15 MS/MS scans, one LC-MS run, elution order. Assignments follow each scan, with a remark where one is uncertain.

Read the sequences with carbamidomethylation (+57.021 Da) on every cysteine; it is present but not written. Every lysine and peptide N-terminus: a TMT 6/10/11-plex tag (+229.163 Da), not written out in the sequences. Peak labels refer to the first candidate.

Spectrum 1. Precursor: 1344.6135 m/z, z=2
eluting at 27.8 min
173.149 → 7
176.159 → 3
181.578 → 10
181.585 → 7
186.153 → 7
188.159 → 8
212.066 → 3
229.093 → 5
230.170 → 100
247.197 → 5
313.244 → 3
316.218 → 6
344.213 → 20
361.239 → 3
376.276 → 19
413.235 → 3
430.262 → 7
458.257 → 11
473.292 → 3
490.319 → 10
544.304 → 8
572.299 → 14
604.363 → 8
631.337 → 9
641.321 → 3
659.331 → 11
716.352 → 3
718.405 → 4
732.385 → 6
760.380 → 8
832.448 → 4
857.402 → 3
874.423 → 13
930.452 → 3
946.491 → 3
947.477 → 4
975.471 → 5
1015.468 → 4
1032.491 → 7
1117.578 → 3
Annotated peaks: internal-NN (229.093), cleaved tag (230.170), a1 (316.218), b1 (344.213), y1 (376.276), a2 (430.262), b2 (458.257), y2-NH3 (473.292), y2 (490.319), a3 (544.304), b3 (572.299), y3 (604.363), a4 (631.337), b4-H2O (641.321), b4 (659.331), y4 (718.405), a5 (732.385), b5 (760.380), y5 (832.448), b6-NH3 (857.402), b6 (874.423), y6 (946.491), a7 (947.477), b7 (975.471), b8-NH3 (1015.468), b8 (1032.491)
Peptide call: NNNSTNTGINNSS(ph)NNNNNNK at M+1
Reliability: 50%
Runners-up: NNNSTNTGINNS(ph)SNNNNNNK at M+1 - 45%
Protein: PRE-binding protein (PF3D7_1011800, Q8IJS7) | Protein's organism: Plasmodium falciparum

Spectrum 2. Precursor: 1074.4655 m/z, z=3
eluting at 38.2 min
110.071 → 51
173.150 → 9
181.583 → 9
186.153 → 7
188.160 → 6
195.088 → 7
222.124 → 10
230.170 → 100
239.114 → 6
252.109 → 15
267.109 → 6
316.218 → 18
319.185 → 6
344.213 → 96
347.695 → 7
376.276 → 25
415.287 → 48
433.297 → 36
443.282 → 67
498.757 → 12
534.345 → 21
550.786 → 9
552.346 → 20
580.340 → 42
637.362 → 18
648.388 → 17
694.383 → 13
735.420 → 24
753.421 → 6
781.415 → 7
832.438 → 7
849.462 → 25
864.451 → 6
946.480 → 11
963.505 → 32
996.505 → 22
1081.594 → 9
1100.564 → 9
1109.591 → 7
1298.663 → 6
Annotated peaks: H immonium (110.071), internal-HG (195.088), cleaved tag (230.170), internal-TH (239.114), internal-HN (252.109), a1 (316.218), b4++ (319.185), b1 (344.213), b5++ (347.695), y1 (376.276), a2 (415.287), y2 (433.297), b2 (443.282), b8++ (498.757), y3 (534.345), y8++ (550.786), a3 (552.346), b3 (580.340), b4 (637.362), y4 (648.388), b5 (694.383), y5 (735.420), a6 (753.421), b6 (781.415), y6-NH3 (832.438), y6 (849.462), b7-H2O (864.451), y7-NH3 (946.480), y7 (963.505), b8 (996.505), a9 (1081.594), y8 (1100.564), b9 (1109.591), y10 (1298.663)
Peptide call: NVHGGSTNLGT(ph)NNS(ph)T(ph)PTHNNSNTGK
Reliability: 85%
Modified residues: phosphorylation on T11, phosphorylation on S14 and phosphorylation on T15 | Elemental formula: C115[13C]8H202N39[15N]2O54P3 | Monoisotopic mass: 3220.3743 Da | Bond coverage: 17 of 24 | Protein: Bromodomain protein 2, putative (PF3D7_1212900, Q8I5S4) | Protein's organism: Plasmodium falciparum

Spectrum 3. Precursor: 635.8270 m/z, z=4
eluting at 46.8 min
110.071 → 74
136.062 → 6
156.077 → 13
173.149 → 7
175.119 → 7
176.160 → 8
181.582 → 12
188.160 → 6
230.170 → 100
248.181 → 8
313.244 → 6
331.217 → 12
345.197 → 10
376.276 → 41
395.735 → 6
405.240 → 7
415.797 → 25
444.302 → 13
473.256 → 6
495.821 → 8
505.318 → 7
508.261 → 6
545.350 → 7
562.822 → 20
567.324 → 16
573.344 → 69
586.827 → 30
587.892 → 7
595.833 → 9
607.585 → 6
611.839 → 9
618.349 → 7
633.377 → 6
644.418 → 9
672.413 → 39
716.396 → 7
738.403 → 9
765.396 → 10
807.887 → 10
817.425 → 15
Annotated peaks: H immonium (110.071), cleaved tag (230.170), b1 (331.217), y1 (376.276), b5++ (405.240), b2 (444.302), y4++ (495.821), y2 (505.318), a3 (545.350), b3 (573.344), y3 (633.377), a4 (644.418), b4 (672.413), y8-H3PO4++ (716.396), y10-H3PO4++ (817.425)
Peptide call: TIEVHSN(deam)S(ph)EENKQEK
Reliability: 80%
Runners-up: TIEVHSNS(ph)EEN(deam)KQEK - 10%
Protein: Splicing factor U2AF large subunit, putative (PF3D7_1468800, Q8IKE9) | Protein's organism: Plasmodium falciparum

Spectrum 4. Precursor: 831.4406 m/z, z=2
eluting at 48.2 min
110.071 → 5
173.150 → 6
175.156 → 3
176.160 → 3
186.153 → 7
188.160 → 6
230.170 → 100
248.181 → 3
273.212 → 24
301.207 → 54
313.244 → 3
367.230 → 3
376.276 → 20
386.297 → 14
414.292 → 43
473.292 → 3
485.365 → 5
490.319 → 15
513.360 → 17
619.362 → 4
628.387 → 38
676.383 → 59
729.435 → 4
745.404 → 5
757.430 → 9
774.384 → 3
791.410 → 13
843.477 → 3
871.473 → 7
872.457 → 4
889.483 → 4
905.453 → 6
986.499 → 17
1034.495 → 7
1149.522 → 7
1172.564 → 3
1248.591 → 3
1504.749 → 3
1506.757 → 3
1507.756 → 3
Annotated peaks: cleaved tag (230.170), a1 (273.212), b1 (301.207), y1 (376.276), a2 (386.297), b2 (414.292), y2-NH3 (473.292), a3 (485.365), y2 (490.319), b3 (513.360), y3 (619.362), b4 (628.387), y4 (676.383), a5 (729.435), b5 (757.430), y5-NH3 (774.384), y5 (791.410), a6 (843.477), b6 (871.473), y6 (905.453), b7 (986.499), y7 (1034.495), y8 (1149.522), b9 (1172.564), y9 (1248.591)
Peptide call: ALVDENN(deam)GENK
Reliability: 99%
Modified residues: deamidation on N7 | Elemental formula: C64[13C]8H118N16[15N]2O26 | Monoisotopic mass: 1660.8674 Da | Bond coverage: 10 of 10 | Protein: Cell division cycle protein 48 homologue, putative (PF3D7_0619400, C6KT34) | Protein's organism: Plasmodium falciparum

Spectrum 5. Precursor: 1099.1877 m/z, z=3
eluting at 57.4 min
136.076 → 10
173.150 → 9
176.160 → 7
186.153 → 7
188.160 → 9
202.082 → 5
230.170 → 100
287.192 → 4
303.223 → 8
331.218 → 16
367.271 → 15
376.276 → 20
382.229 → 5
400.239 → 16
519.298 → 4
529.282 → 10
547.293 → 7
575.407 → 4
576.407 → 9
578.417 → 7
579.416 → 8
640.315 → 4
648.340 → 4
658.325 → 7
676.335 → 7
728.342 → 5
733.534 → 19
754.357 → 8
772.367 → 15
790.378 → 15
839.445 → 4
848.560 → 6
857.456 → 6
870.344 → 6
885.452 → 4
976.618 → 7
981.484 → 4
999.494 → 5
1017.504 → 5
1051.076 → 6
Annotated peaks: Y immonium (136.076), cleaved tag (230.170), a1 (303.223), b1 (331.218), y2++ (367.271), y1 (376.276), b2-H3PO4 (400.239), b3-H3PO4 (529.282), b4-H3PO4 (658.325), y2 (733.534), b5-H3PO4 (772.367), y3 (848.560), b5 (870.344), b6-H3PO4 (885.452), y4 (976.618), b7-H3PO4 (999.494)
Peptide call: TS(ph)EENINYNSNNSNENSVQDKK
Reliability: 25%
Runners-up: TSEENINYNS(ph)NNSNENSVQDKK - 20%; TSEENINYNSNNS(ph)NENSVQDKK - 20%; TSEENINYNSNNSNENS(ph)VQDKK - 15%

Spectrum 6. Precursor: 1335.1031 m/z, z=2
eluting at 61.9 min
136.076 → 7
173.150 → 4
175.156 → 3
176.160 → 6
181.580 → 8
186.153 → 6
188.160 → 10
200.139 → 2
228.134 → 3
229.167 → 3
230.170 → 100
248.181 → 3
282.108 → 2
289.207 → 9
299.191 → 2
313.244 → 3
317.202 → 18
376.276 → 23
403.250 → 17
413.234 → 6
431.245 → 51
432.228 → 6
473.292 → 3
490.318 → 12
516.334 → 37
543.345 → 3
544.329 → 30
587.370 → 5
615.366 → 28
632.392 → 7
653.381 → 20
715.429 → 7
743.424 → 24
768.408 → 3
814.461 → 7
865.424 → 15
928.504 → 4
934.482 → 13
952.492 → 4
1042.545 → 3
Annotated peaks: Y immonium (136.076), internal-NI-CO (200.139), internal-NI (228.134), cleaved tag (230.170), a1 (289.207), b1 (317.202), y1 (376.276), a2 (403.250), b2-H2O (413.234), b2 (431.245), y2-NH3 (473.292), y2 (490.318), a3 (516.334), b3 (544.329), a4 (587.370), b4 (615.366), y3 (653.381), a5 (715.429), b5 (743.424), y4 (768.408), b6 (814.461), b7 (928.504), y6-H2O (934.482), y6 (952.492), b8 (1042.545)
Peptide call: SNIAQANNS(ph)DDNYPSDYNK at M+1
Reliability: 65%
Runners-up: SNIAQANNSDDNY(ph)PSDYNK at M+1 - 15%; SNIAQANNSDDNYPS(ph)DYNK at M+1 - 15%
Protein: Adenylyl cyclase beta (PF3D7_0802600, C0H4R1) | Protein's organism: Plasmodium falciparum

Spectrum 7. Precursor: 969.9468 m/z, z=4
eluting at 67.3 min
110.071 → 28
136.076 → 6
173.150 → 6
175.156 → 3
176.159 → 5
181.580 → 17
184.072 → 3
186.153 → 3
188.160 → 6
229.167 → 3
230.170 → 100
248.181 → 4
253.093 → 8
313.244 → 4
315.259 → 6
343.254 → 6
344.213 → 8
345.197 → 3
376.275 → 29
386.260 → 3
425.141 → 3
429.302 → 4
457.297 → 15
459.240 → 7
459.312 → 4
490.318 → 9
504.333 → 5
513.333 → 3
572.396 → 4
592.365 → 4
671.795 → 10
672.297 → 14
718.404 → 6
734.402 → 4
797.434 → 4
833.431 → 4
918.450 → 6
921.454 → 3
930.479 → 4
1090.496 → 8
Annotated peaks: H immonium (110.071), Y immonium (136.076), cleaved tag (230.170), a1 (315.259), b1 (343.254), y1 (376.275), internal-DGDH (425.141), a2 (429.302), b2 (457.297), y2 (490.318), a3 (592.365), b10-H3PO4++ (671.795), b10-H3PO4++ 13C (672.297), y4 (718.404), b4 (734.402), y5 (833.431), b6-H3PO4 (918.450), b8-H3PO4 (1090.496)
Peptide call: INYNS(ph)DGDHDVVQHKYS(ph)SHDIDNNNK at M+1
Reliability: 40%
Runners-up: INYNS(ph)DGDHDVVQHKYSS(ph)HDIDNNNK at M+1 - 40%; INYNS(ph)DGDHDVVQHKY(ph)SSHDIDNNNK at M+1 - 10%
Protein: Uncharacterized protein (PF3D7_0726400, C0H4P4) | Protein's organism: Plasmodium falciparum

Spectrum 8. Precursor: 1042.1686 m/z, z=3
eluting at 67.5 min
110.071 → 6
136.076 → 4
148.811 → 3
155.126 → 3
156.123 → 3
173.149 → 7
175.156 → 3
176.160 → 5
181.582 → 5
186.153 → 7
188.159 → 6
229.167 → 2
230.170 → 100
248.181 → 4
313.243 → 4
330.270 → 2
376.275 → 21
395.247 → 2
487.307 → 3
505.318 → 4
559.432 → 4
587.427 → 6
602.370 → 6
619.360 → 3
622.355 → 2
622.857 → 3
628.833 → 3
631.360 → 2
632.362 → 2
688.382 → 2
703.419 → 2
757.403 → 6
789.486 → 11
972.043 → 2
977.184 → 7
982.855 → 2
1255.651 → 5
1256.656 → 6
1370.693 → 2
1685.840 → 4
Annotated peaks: Y immonium (136.076), cleaved tag (230.170), y1 (376.275), b3++ (395.247), y2-H2O (487.307), y2 (505.318), a1 (559.432), b1 (587.427), y3 (619.360), y7-H3PO4++ (631.360), y4-H3PO4 (688.382), b3 (789.486), b7 (1255.651), b7 13C (1256.656)
Peptide call: KSDSTYDNS(ph)LDKESS(ph)NEK at M+1
Reliability: 55%
Runners-up: KSDSTYDNS(ph)LDKES(ph)SNEK at M+1 - 15%; KSDSTYDNSLDKES(ph)S(ph)NEK at M+1 - 5%

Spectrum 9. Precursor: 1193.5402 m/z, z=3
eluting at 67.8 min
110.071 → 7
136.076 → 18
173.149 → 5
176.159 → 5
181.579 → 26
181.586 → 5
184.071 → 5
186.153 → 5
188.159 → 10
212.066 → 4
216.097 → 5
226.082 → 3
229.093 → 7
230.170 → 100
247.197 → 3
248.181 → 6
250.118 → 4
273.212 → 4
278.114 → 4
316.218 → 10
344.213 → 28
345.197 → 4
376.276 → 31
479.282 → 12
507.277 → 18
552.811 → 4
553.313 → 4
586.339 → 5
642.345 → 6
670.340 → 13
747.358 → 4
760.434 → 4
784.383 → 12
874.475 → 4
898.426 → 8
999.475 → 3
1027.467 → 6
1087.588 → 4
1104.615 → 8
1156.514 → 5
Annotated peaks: Y immonium (136.076), internal-TN (216.097), internal-NN (229.093), cleaved tag (230.170), internal-YN-CO (250.118), internal-YN (278.114), a1 (316.218), b1 (344.213), y1 (376.276), a2 (479.282), b2 (507.277), y7++ (552.811), y7++ 13C (553.313), a3 (642.345), b3 (670.340), y4-NH3 (760.434), b4 (784.383), y5-NH3 (874.475), b5 (898.426), a6 (999.475), b6 (1027.467), y7-NH3 (1087.588), y7 (1104.615), b7 (1156.514)
Peptide call: NYYNNEETNNYQS(ph)SNTIDNVNNMRK at M+1
Reliability: 25%
Runners-up: NYYNNEETNNYQSS(ph)NTIDNVNNMRK at M+1 - 25%; NYYNNEETNNYQSSNT(ph)IDNVNNMRK at M+1 - 15%; NYYNNEET(ph)NNYQSSNTIDNVNNMRK at M+1 - 15%

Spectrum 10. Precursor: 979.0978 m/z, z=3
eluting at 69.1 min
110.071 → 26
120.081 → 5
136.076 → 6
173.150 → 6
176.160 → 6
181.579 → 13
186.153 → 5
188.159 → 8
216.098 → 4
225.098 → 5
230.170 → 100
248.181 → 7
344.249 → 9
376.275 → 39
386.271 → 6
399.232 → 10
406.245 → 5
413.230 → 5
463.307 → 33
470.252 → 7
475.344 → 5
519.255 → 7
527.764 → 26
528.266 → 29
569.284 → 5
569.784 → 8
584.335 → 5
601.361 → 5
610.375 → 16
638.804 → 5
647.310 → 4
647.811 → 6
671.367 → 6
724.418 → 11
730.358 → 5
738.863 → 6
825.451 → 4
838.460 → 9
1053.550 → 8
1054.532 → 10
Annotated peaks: H immonium (110.071), F immonium (120.081), internal-TN (216.098), internal-SH (225.098), cleaved tag (230.170), y1 (376.275), b1 (386.271), b5++ (413.230), y2 (463.307), b6++ (470.252), b7-NH3++ (519.255), b7++ (527.764), b7++ 13C (528.266), b8-H3PO4++ (569.284), b8-H3PO4++ 13C (569.784), b3-NH3 (584.335), b3 (601.361), y3 (610.375), b4-NH3 (671.367), y4 (724.418), b5 (825.451), y5 (838.460), y7 (1053.550)
Peptide call: RTNSHNDT(ph)S(ph)S(ph)LSISQNNFSK
Reliability: 30%
Runners-up: RTNSHNDT(ph)S(ph)SLS(ph)ISQNNFSK - 25%; RTNSHNDT(ph)SS(ph)LS(ph)ISQNNFSK - 25%
Protein: Uncharacterized protein (PF3D7_1142300, Q8IHU2) | Protein's organism: Plasmodium falciparum

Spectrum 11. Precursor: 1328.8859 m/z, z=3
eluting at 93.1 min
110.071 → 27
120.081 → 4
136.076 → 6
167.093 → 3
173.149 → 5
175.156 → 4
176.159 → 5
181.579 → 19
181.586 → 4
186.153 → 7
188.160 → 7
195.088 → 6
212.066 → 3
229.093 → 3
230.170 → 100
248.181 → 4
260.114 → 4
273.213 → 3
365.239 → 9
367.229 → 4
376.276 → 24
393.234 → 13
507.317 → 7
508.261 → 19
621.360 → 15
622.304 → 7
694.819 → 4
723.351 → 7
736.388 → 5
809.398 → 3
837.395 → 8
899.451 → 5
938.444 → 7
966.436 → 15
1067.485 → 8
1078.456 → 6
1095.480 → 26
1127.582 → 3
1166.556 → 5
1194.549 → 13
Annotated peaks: H immonium (110.071), F immonium (120.081), Y immonium (136.076), internal-HG-CO (167.093), internal-HG (195.088), internal-NN (229.093), cleaved tag (230.170), a1 (365.239), y1 (376.276), b1 (393.234), y2 (507.317), b2 (508.261), y3 (621.360), b3 (622.304), b10++ (694.819), b4 (723.351), y4 (736.388), a5 (809.398), b5 (837.395), y5 (899.451), a6 (938.444), b6 (966.436), a7 (1067.485), b7-NH3 (1078.456), b7 (1095.480), a8 (1166.556), b8 (1194.549)
Peptide call: YDNTNEEVHGM(ox)FQS(ph)DEEYDNNNLYDNMK at M+2
Reliability: 40%
Runners-up: YDNTNEEVHGM(ox)FQSDEEY(ph)DNNNLYDNMK at M+2 - 35%; YDNTNEEVHGM(ox)FQS(ph)DEEYDN(deam)NNLYDNMK at M+1 - 5%; YDNTNEEVHGM(ox)FQS(ph)DEEYDNN(deam)NLYDNMK at M+1 - 5%

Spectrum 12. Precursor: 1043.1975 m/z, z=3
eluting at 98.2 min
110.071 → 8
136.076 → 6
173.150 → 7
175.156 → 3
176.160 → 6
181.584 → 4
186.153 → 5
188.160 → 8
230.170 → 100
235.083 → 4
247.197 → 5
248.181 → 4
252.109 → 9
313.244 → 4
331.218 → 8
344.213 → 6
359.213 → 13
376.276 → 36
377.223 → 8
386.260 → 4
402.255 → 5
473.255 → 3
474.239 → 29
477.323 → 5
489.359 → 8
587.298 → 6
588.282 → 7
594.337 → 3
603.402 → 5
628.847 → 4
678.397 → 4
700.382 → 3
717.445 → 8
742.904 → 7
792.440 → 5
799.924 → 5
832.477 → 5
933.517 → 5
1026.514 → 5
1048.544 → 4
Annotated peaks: cleaved tag (230.170), a1 (331.218), b1 (359.213), y1 (376.276), b2 (474.239), y2 (489.359), b3 (588.282), b6++ (594.337), y3 (603.402), b7-H3PO4++ (628.847), y4 (717.445), b9-H3PO4++ (742.904), b10-H3PO4++ (799.924), y5 (832.477), y6 (933.517), y7 (1048.544)
Peptide call: EN(deam)NLKES(ph)IDNLGNVDTDNNIK
Reliability: 75%
Runners-up: ENN(deam)LKES(ph)IDNLGNVDTDNNIK - 10%
Protein: histone acetyltransferase (PF3D7_0823300, Q8IB67) | Protein's organism: Plasmodium falciparum

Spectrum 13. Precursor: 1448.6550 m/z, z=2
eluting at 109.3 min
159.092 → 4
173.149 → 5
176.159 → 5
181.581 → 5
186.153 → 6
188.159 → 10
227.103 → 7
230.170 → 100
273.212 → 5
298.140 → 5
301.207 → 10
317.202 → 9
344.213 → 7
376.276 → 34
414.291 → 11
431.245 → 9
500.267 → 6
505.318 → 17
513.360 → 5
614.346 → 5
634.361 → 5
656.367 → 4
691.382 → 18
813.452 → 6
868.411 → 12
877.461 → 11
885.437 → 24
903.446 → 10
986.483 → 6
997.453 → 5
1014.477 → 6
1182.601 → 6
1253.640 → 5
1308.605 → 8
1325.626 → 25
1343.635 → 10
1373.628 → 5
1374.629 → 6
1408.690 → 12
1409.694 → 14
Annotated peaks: W immonium (159.092), cleaved tag (230.170), internal-PEA (298.140), b1 (317.202), y1 (376.276), b2 (431.245), b3-H3PO4 (500.267), y2 (505.318), y3 (634.361), b4-H3PO4 (656.367), y4 (691.382), y5 (877.461), b6-H3PO4 (885.437), y8 (1182.601), y10 (1408.690), y10 13C (1409.694)
Peptide call: SNS(ph)RNDEM(ox)LDPEASFWGEEK at M+1
Reliability: 95%
Modified residues: phosphorylation on S3 and oxidation on M8 | Elemental formula: C114[13C]8H186N29[15N]2O46PS | Monoisotopic mass: 2894.2836 Da | Bond coverage: 9 of 19 | Protein: Apical membrane antigen 1 (PF3D7_1133400, Q7KQK5) | Protein's organism: Plasmodium falciparum

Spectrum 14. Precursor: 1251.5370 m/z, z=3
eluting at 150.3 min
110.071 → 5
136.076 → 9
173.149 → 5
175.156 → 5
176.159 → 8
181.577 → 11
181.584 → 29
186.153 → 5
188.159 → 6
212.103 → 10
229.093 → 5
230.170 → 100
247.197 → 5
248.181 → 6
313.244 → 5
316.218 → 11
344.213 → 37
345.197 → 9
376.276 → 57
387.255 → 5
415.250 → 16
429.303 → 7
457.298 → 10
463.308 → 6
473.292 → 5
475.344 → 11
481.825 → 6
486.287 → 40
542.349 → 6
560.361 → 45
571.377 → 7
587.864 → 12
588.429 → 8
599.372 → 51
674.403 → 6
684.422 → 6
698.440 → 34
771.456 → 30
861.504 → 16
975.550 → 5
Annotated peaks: Y immonium (136.076), internal-PN (212.103), internal-NN (229.093), cleaved tag (230.170), a1 (316.218), b1 (344.213), y1 (376.276), a2 (387.255), b2 (415.250), y2 (463.308), b3 (486.287), y3-H2O (542.349), y3 (560.361), a4 (571.377), b4 (599.372), y4 (674.403), b5 (698.440), y5 (771.456), b6 (861.504), y7 (975.550)
Peptide call: NAALVYAS(ph)NNGM(ox)S(ph)S(ph)NLNNVNEDGFPNPSK
Reliability: 75%

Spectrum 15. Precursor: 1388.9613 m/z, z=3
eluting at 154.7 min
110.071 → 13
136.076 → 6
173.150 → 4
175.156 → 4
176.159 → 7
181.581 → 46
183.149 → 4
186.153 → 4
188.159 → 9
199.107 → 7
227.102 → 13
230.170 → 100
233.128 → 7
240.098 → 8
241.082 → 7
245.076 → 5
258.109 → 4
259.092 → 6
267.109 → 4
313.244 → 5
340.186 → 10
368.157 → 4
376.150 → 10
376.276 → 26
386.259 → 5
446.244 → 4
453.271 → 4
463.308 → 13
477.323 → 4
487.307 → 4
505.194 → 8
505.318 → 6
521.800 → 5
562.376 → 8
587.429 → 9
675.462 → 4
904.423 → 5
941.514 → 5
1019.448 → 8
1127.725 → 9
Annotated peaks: Y immonium (136.076), cleaved tag (230.170), internal-PEI (340.186), internal-PYD (376.150), y1 (376.276), y5-NH3++ (386.259), b2 (446.244), internal-PEIL (453.271), y2 (463.308), internal-PYDE (505.194), y3 (562.376), y4 (675.462), b6 (904.423), b7 (1019.448), y8 (1127.725)
Peptide call: SEQTNDDEEN(deam)S(ph)DTDNDLPYDEISTPEILLVSK
Reliability: 35%
Runners-up: SEQTNDDEENS(ph)DTDN(deam)DLPYDEISTPEILLVSK - 30%; SEQTNDDEENSDTDNDLPYDEIST(ph)PEILLVSK at M+1 - 10%; SEQTNDDEENSDTDNDLPYDEIS(ph)TPEILLVSK at M+1 - 5%

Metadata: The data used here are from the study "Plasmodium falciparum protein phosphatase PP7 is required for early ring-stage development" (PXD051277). This sample is of Plasmodium falciparum 3D7 origin. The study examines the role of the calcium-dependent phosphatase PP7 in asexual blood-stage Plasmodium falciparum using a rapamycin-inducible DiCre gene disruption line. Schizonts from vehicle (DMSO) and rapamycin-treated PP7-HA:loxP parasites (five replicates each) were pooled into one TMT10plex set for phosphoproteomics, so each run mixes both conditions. Saponin-lysed schizont pellets, urea lysis, LysC/trypsin digestion, TMT10plex labelling and pooling, SMOAC (TiO2 then Fe-NTA) phosphopeptide enrichment, basic reversed-phase fractionation; Orbitrap Eclipse with HCD MS2 or SPS-MS3 acquisition. Sample conditions: strain: 3D7 DiCre PP7-HA:loxP; material: schizonts (saponin-lysed parasite pellet); medium: RPMI 1640 with Albumax II in human erythrocytes; extract: SMOAC phosphopeptide enrichment, basic reversed-phase fractionation; tmt channels: vehicle (DMSO) vs rapamycin-induced PP7 disruption, 5 each; fraction: fraction 4. Protease: trypsin. Instrument: Orbitrap Eclipse, HCD.